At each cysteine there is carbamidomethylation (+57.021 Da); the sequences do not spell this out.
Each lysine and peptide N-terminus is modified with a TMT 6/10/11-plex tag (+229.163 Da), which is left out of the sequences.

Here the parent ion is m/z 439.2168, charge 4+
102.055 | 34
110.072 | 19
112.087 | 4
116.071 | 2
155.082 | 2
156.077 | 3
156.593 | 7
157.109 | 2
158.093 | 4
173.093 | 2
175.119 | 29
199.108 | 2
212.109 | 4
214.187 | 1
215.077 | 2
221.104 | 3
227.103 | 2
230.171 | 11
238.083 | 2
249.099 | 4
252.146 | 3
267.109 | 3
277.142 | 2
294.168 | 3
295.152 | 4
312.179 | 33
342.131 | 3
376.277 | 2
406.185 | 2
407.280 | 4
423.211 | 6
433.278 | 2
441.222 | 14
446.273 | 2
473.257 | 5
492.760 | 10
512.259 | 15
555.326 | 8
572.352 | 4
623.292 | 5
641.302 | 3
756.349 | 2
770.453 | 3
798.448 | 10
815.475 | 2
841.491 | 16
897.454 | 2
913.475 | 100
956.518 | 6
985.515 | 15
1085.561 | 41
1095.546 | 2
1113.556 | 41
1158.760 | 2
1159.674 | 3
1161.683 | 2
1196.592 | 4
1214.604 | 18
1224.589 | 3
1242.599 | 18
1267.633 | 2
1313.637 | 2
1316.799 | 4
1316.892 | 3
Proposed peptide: WRPEDAEEAEHR (confidence 99%)
Modifications: only the fixed ones; Calculated monoisotopic mass: 1752.8383 Da; Intensity explained: 82%; Residues the ladder does not order: W1-R2, P3-E4
Assigned peaks: {"102.055": "Imm-E", "110.072": "Imm-H", "112.087": "Imm-R-NH3", "156.593": "y(2) 2+", "157.109": "y(1)-H2O", "158.093": "y(1)-NH3", "175.119": "y(1)", "199.108": "int PE-CO", "212.109": "y(3)-H2O 2+", "227.103": "int PE", "230.171": "whole tag", "249.099": "int EH-H2O", "267.109": "int EH", "294.168": "y(2)-H2O", "295.152": "y(2)-NH3", "312.179": "y(2)", "342.131": "int PED", "423.211": "y(3)-H2O", "441.222": "y(3)", "492.760": "b(6) 2+", "512.259": "y(4)", "555.326": "b(2)-NH3", "572.352": "b(2)", "623.292": "y(5)-H2O", "641.302": "y(5)", "770.453": "a(4)", "798.448": "b(4)", "913.475": "b(5)", "1085.561": "a(7)", "1095.546": "b(7)-H2O", "1113.556": "b(7)", "1214.604": "a(8)", "1224.589": "b(8)-H2O", "1242.599": "b(8)", "1313.637": "b(9)"}

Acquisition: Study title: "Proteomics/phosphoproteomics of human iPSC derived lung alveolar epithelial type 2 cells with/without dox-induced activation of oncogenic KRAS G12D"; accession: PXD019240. Source organism: Homo sapiens. The sample: strain: iPSC line with NKX2-1 GFP and SFTPC tdTomato reporters; material: iPSC-derived alveolar epithelial type 2 cells; genotype: doxycycline-inducible KRAS G12D in AAVS1; extract: whole proteome; tmt mix: doxycycline vs vehicle. Digestion was done with trypsin. The data come from Q Exactive HF-X. Processing: isotope clusters collapsed and converted to charge 1; other peaks left as measured.